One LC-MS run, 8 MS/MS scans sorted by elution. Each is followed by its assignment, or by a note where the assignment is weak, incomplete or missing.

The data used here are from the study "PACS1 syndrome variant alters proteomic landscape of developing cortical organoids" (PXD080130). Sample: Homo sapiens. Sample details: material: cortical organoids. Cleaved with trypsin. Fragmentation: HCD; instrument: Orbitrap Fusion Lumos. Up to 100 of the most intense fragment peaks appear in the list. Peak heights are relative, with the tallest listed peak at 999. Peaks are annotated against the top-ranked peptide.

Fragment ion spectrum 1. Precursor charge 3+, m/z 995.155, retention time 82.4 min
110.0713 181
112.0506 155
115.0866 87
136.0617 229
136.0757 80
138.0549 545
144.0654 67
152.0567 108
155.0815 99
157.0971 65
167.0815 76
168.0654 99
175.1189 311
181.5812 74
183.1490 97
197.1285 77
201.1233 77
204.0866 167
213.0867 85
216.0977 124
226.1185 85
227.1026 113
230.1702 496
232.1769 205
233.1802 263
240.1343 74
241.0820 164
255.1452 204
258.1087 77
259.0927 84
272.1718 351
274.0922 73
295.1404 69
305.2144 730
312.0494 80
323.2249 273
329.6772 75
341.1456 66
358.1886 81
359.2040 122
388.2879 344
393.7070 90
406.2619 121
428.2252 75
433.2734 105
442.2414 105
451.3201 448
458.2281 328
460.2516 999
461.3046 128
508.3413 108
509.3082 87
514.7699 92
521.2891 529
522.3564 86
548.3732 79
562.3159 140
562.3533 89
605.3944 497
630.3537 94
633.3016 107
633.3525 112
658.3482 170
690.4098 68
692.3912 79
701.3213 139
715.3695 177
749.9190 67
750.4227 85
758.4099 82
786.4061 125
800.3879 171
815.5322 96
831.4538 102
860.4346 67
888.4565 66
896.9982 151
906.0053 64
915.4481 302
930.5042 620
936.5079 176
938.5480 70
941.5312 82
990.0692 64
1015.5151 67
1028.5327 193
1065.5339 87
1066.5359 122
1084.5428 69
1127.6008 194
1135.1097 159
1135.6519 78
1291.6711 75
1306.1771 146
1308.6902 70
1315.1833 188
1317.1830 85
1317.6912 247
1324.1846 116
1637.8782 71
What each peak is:
175.12 → y1
272.17 → y2
359.20 → y3
460.25 → y4
406.26 → b1
521.29 → b2
658.35 → b3
329.68 → b3++
715.37 → b4
358.19 → b4++
786.41 → b5
393.71 → b5++
915.45 → b6
458.23 → b6++
1028.53 → b7
514.77 → b7++
1127.60 → b8
255.15 → y2-NH3
442.24 → y4-H2O
701.32 → y7-H3PO4
800.39 → y8-H3PO4
630.35 → a3
758.41 → a5
258.11 → int. GAE
110.07 → imm. H
136.08 → imm. Y
305.21 → tag ion
Putative peptide: (tmtpro)-TDHGAEIVYK(tmtpro)S(ph)PVVS(ph)GDTSPR (confidence 0.50) or (tmtpro)-TDHGAEIVY(ph)K(tmtpro)SPVVS(ph)GDTSPR (confidence 0.40)
These differ only in where the modification sits.

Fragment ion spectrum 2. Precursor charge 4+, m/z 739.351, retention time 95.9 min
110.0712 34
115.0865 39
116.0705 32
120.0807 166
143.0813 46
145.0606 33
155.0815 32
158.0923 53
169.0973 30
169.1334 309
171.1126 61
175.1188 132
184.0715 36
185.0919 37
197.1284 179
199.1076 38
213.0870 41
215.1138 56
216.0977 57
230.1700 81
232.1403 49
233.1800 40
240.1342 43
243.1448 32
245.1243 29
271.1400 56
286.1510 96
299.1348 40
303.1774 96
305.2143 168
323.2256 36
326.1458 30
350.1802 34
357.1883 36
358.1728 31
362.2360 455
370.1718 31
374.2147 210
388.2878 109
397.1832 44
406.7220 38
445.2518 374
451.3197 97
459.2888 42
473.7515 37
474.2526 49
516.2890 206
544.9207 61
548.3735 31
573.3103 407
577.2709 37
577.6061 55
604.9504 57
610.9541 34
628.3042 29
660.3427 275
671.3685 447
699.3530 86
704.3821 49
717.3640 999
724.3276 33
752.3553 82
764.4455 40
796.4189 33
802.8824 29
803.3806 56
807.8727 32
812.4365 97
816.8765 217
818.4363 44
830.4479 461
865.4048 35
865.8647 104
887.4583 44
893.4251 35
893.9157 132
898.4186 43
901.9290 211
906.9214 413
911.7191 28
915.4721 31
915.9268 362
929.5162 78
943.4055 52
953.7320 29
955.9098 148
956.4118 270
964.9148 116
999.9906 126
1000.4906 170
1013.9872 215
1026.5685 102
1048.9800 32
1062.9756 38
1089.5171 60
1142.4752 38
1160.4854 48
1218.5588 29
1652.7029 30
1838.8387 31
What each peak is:
175.12 → y1
232.14 → y2
303.18 → y3
374.21 → y4
445.25 → y5
516.29 → y6
573.31 → y7
660.34 → y8
717.36 → y9
830.45 → y10
929.52 → y11
1026.57 → y12
362.24 → b1
459.29 → b2
671.37 → b4
818.44 → b5
865.86 → b12++
964.91 → b14++
1062.98 → b16++
158.09 → y1-NH3
215.11 → y2-NH3
286.15 → y3-NH3
357.19 → y4-NH3
699.35 → y9-H2O
350.18 → y9-H2O++
812.44 → y10-H2O
406.72 → y10-H2O++
887.46 → b6-H3PO4
1089.52 → b8-H3PO4
1218.56 → b9-H3PO4
752.36 → b11-H3PO4++
816.88 → b12-H3PO4++
865.40 → b13-H3PO4++
915.93 → b14-H3PO4++
955.91 → b14-H2O++
1013.99 → b16-H3PO4++
115.09 → int. AA-CO
143.08 → int. AA
145.06 → int. GS
169.13 → int. PV-CO
171.11 → int. LG
185.09 → int. PD-CO
197.13 → int. PV
199.11 → int. PT
213.09 → int. PD
216.10 → int. SGA
271.14 → int. GAAA
120.08 → imm. F
305.21 → tag ion
956.41 → b14-H2O++ isotope
Putative peptide: (tmtpro)-GPPDFS(ph)SDEEREPTPVLGSGAAAAGR (confidence 0.65) or (tmtpro)-GPPDFSS(ph)DEEREPTPVLGSGAAAAGR (confidence 0.30)
These differ only in where the modification sits.

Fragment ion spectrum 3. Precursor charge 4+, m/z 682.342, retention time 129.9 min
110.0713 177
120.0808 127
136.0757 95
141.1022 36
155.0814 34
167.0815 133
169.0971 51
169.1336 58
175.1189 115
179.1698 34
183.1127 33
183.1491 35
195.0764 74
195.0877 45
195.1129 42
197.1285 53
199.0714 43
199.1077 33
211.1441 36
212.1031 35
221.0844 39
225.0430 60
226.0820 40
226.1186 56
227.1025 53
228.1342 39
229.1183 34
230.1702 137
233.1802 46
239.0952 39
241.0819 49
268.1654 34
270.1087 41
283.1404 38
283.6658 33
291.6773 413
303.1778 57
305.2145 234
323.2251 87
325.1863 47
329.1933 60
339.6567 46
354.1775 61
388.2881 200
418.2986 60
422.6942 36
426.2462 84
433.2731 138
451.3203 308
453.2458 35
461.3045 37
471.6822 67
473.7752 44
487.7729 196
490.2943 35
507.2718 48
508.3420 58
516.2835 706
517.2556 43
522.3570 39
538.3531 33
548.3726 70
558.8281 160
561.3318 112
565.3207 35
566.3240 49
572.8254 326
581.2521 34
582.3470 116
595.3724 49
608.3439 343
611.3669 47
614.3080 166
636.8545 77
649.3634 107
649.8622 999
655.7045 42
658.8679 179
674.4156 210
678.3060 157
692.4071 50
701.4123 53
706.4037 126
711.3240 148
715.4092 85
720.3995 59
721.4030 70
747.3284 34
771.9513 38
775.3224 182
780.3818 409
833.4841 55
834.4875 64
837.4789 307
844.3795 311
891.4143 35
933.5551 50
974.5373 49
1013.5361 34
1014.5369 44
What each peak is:
175.12 → y1
303.18 → y2
581.25 → y4
678.31 → y5
339.66 → y5++
471.68 → y7++
433.27 → b1
490.29 → b2
561.33 → b3
674.42 → b4
837.48 → b5
974.54 → b6
487.77 → b6++
516.28 → b7++
572.83 → b8++
608.34 → b9++
658.87 → b10++
715.41 → b11++
771.95 → b12++
517.26 → y4-CH4SO
614.31 → y5-CH4SO
747.33 → y6-H3PO4
844.38 → y7-H3PO4
422.69 → y7-H3PO4++
1014.54 → b7-NH3
649.86 → b10-H2O++
706.40 → b11-H2O++
195.09 → int. HG
226.12 → int. QP
228.13 → int. LN
453.25 → int. LNQP
110.07 → imm. H
136.08 → imm. Y
305.21 → tag ion
Putative peptide: (tmtpro)-QGAIYHGLATLLNQPS(ph)PMM(ox)QR (confidence 0.55) or (tmtpro)-QGAIYHGLATLLNQPS(ph)PM(ox)MQR (confidence 0.45)
These differ only in where the modification sits.

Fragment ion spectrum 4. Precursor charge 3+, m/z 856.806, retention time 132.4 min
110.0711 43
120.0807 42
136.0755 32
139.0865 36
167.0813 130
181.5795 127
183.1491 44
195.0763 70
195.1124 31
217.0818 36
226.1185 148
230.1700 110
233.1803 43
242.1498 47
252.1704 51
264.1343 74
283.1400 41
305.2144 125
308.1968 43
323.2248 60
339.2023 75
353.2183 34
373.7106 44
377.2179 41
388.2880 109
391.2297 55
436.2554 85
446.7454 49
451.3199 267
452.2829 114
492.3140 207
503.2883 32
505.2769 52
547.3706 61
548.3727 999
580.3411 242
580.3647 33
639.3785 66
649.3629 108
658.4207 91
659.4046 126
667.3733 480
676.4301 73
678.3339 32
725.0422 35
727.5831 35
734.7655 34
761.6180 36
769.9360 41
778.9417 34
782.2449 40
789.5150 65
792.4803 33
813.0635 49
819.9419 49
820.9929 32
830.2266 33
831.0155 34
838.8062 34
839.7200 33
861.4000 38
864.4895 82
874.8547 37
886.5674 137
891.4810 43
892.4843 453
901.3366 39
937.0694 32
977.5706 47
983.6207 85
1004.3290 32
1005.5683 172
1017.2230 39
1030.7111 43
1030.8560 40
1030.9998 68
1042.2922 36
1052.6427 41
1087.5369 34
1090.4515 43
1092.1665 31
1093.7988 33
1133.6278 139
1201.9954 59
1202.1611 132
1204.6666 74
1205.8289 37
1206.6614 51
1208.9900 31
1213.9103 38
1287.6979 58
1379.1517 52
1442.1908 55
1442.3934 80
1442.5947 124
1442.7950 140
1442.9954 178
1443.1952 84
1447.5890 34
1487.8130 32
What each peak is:
451.32 → y1
548.37 → y2
676.43 → y3
789.52 → y4
886.57 → y5
983.62 → y6
492.31 → y6++
452.28 → b1
580.34 → b2
667.37 → b3
892.48 → b5
1005.57 → b6
1133.63 → b7
1204.67 → b8
658.42 → y3-H2O
659.40 → y3-NH3
1052.64 → y7-H3PO4
649.36 → b3-H2O
1287.70 → b9-H2O
1487.81 → b11-H3PO4
639.38 → a3
864.49 → a5
977.57 → a6
195.11 → int. PP
226.12 → int. PQ
242.15 → int. QI
308.20 → int. PPL
339.20 → int. PQI
436.26 → int. PPLQ
120.08 → imm. F
305.21 → tag ion
Putative peptide: (tmtpro)-FQSPQIQATIS(ph)PPLQPK(tmtpro) (confidence 0.90) or (tmtpro)-FQSPQIQAT(ph)ISPPLQPK(tmtpro) (confidence 0.05)
These differ only in where the modification sits.
Cleavages seen: 13 of 16

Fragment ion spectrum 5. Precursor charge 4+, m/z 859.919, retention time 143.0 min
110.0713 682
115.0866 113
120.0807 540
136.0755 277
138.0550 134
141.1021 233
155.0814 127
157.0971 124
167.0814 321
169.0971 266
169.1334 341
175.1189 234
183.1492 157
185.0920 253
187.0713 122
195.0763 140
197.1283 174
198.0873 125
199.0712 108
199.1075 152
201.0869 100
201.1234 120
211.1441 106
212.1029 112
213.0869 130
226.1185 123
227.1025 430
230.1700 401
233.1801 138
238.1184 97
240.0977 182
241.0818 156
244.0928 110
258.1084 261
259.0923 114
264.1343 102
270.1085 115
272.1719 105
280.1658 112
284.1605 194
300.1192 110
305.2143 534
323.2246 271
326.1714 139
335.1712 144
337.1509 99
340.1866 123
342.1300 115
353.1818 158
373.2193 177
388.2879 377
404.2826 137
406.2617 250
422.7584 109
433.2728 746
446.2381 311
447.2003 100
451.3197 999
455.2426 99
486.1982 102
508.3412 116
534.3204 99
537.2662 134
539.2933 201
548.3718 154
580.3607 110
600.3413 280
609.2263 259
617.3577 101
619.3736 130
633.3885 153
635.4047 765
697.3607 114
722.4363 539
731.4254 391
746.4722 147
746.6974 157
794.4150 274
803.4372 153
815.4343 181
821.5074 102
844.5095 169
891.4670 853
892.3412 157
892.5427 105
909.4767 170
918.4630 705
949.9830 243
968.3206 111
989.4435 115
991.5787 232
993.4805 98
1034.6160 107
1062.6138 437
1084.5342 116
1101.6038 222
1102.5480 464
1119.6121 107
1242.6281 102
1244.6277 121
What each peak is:
175.12 → y1
373.22 → y3
989.44 → y9
406.26 → b1
731.43 → b4
844.51 → b5
991.58 → b6
1062.61 → b7
600.34 → b8++
815.43 → b12++
949.98 → b15++
746.70 → b18+++
539.29 → y5-H3PO4
697.36 → y7-H3PO4
794.42 → y8-H3PO4
891.47 → y9-H3PO4
446.24 → y9-H3PO4++
1101.60 → y11-H3PO4
1034.62 → a7
270.11 → int. PGD
300.12 → int. SDP
326.17 → int. PLD
353.18 → int. PPSA
609.23 → int. PGDHSD
110.07 → imm. H
120.08 → imm. F
305.21 → tag ion
Putative peptide: (tmtpro)-TPLDLFAHFGPEPGDHSDPLPPSAPS(ph)PTR (confidence 0.95)
Cleavages seen: 12 of 28

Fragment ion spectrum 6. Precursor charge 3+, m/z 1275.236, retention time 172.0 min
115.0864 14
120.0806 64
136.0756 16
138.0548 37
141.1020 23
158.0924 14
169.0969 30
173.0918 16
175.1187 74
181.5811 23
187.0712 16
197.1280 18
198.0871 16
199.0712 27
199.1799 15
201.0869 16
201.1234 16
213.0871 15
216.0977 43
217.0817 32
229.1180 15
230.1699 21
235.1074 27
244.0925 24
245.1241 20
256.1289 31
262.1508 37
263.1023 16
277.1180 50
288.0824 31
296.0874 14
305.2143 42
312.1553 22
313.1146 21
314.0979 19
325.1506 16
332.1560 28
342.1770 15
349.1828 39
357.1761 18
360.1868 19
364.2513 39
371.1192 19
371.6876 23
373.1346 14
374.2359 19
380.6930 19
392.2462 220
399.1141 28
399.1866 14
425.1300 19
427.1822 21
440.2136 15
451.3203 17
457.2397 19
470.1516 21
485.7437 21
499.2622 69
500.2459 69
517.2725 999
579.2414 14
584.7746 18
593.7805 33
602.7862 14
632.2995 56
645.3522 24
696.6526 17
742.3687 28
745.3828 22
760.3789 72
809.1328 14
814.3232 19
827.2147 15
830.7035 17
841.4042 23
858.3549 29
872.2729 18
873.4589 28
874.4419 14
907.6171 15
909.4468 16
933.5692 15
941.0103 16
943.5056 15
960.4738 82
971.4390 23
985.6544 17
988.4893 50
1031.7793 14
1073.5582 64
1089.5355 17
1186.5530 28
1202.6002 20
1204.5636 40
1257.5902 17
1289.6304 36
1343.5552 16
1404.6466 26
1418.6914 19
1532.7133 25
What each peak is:
175.12 → y1
262.15 → y2
349.18 → y3
517.27 → y5
632.30 → y6
745.38 → y7
960.47 → y9
1073.56 → y10
1202.60 → y11
1289.63 → y12
1532.71 → y14
392.25 → b1
858.35 → b5
971.44 → b6
158.09 → y1-NH3
245.12 → y2-NH3
332.16 → y3-NH3
499.26 → y5-H2O
500.25 → y5-NH3
645.35 → b4-H3PO4
760.38 → b5-H3PO4
988.49 → b7-H3PO4
1089.54 → b8-H3PO4
1204.56 → b9-H3PO4
1404.65 → b11-H3PO4
364.25 → a1
141.10 → int. PA-CO
169.10 → int. PA
173.09 → int. AE-CO
187.07 → int. DA
198.09 → int. QS-H2O
199.07 → int. DT-H2O
201.09 → int. AE
201.12 → int. LS
213.09 → int. DP
216.10 → int. QS
217.08 → int. DT
229.12 → int. DL
235.11 → int. DF-CO
244.09 → int. DQ
256.13 → int. PAS
263.10 → int. DF
277.12 → int. FE
288.08 → int. GDD
357.18 → int. LDQ
373.13 → int. DAEG
120.08 → imm. F
305.21 → tag ion
Putative peptide: (tmtpro)-SPSS(ph)DLDTDAEGDDFELLDQSELSQLDPASSR (confidence 0.55) or (tmtpro)-SPS(ph)SDLDTDAEGDDFELLDQSELSQLDPASSR (confidence 0.45)
These differ only in where the modification sits.

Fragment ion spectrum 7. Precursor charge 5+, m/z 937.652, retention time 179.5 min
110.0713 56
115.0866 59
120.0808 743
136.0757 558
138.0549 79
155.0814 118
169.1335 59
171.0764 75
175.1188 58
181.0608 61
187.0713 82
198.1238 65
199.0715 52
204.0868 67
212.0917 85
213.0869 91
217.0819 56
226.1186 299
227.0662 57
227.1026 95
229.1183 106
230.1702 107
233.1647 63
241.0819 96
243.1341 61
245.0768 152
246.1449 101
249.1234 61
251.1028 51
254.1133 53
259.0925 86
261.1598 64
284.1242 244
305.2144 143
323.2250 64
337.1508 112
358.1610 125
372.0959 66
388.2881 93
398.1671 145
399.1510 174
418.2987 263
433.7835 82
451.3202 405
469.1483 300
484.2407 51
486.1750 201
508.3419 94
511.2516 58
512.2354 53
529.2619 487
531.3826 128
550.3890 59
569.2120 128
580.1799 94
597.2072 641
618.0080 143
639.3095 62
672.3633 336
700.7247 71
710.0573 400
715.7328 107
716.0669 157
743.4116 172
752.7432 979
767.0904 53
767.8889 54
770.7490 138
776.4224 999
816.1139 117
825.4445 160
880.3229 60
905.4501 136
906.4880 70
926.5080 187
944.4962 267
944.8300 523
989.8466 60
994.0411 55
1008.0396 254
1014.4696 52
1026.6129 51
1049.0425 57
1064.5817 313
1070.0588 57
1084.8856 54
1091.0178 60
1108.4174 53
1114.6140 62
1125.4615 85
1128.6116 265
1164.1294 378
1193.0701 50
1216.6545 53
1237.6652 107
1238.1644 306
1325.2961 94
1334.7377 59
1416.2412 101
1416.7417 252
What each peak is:
246.14 → y2
529.26 → y5
1125.46 → y9
433.78 → b2++
926.51 → b10++
618.01 → b10+++
1008.04 → b11++
672.36 → b11+++
1064.58 → b12++
710.06 → b12+++
1128.61 → b13++
752.74 → b13+++
1164.13 → b14++
776.42 → b14+++
1237.67 → b15++
825.44 → b15+++
1416.24 → b18++
944.50 → b18+++
229.12 → y2-NH3
358.16 → y3-NH3
511.25 → y5-H2O
512.24 → y5-NH3
639.31 → y6-H2O
155.08 → int. PG
187.07 → int. GE
198.12 → int. PQ-CO
217.08 → int. ED-CO
226.12 → int. PQ
227.07 → int. ED-H2O
227.10 → int. EP
233.16 → int. FL-CO
241.08 → int. EE-H2O
243.13 → int. LE
245.08 → int. ED
249.12 → int. TF
259.09 → int. EE
261.16 → int. FL
284.12 → int. PGE
372.10 → int. QY(ph)
398.17 → int. PGEN
469.15 → int. PQY(ph)
597.21 → int. PQY(ph)Q
120.08 → imm. F
136.08 → imm. Y
305.21 → tag ion
944.83 → b18+++ isotope
1238.16 → b15++ isotope
1416.74 → b18++ isotope
Putative peptide: (tmtpro)-K(tmtpro)EPEERPTFEYLQAFLEDYFTSTEPQY(ph)QPGENL (confidence 0.85)
Cleavages seen: 11 of 32

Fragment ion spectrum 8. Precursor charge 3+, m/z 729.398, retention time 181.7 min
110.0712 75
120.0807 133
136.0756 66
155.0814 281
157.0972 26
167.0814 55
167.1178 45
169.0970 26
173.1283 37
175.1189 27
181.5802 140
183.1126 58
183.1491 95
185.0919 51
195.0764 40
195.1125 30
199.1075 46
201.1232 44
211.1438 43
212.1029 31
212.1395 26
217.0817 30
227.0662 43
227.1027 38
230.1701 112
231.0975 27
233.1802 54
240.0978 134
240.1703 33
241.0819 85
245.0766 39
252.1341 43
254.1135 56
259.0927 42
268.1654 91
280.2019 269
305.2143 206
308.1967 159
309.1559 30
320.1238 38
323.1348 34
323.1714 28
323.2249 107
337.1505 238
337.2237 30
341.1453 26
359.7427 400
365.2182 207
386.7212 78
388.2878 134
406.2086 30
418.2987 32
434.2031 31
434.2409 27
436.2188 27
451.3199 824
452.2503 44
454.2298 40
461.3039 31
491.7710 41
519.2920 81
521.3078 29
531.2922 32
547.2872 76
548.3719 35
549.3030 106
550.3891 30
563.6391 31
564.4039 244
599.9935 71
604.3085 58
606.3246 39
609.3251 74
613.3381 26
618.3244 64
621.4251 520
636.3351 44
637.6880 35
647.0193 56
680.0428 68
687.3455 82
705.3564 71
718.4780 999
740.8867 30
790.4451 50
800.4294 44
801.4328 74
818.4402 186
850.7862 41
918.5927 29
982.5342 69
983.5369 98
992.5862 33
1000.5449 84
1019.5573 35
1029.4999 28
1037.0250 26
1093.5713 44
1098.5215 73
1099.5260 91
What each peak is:
451.32 → y1
550.39 → y2
621.43 → y3
718.48 → y4
359.74 → y4++
1029.50 → b6-NH3
268.17 → int. PAV
120.08 → imm. F
305.21 → tag ion
Putative peptide: (tmtpro)-NVTS(ph)LFSFTSPAVK(tmtpro) (confidence 0.30) or (tmtpro)-NVT(ph)SLFSFTSPAVK(tmtpro) (confidence 0.15) or (tmtpro)-NVTSLFSFTS(ph)PAVK(tmtpro) (confidence 0.10) or (tmtpro)-NVTSLFS(ph)FTSPAVK(tmtpro) (confidence 0.10)
These differ only in where the modification sits.